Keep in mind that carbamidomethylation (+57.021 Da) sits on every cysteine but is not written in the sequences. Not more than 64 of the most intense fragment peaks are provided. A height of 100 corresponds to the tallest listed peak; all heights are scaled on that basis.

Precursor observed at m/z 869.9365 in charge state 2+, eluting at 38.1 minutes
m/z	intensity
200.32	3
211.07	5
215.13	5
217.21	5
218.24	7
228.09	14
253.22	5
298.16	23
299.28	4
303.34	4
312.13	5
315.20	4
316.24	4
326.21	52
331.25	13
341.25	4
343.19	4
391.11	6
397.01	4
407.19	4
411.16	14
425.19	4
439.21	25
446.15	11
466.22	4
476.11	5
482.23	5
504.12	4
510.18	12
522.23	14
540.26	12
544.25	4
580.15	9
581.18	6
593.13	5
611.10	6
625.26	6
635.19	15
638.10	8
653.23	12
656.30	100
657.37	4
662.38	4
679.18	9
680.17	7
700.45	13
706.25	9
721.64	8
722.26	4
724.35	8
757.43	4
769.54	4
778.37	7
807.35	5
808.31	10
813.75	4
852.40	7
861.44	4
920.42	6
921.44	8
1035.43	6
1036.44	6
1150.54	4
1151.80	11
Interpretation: IALMCDDIQVNYRK (secure, 99%)
PTMs: only the fixed ones; Formula: C74H123N21O23S2; Backbone bonds with an ion: 9 of 13; Protein match: Dimodular nonribosomal peptide synthase (dhbF, P45745); Protein positions: 475-488; Organism: Bacillus subtilis
Matched peaks: 298.16 is b3; 411.16 is b4-H2O; 466.22 is y3; 580.15 is y4; 656.30 is y10 2+; 679.18 is y5; 807.35 is y6; 920.42 is y7; 1035.43 is y8; 1150.54 is y9

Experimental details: Sample species: Bacillus subtilis subsp. subtilis NCIB 3610 = ATCC 6051 = DSM 10. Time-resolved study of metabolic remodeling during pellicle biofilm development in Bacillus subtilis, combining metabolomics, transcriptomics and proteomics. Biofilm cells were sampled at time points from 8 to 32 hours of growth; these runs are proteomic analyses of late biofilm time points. Sample details: strain: NCIB 3610; material: pellicle biofilm cells; time: 32 h. The proteins were cleaved with trypsin. Method used for fragmentation: HCD. The fragment scans are low resolution (about ±0.5 m/z).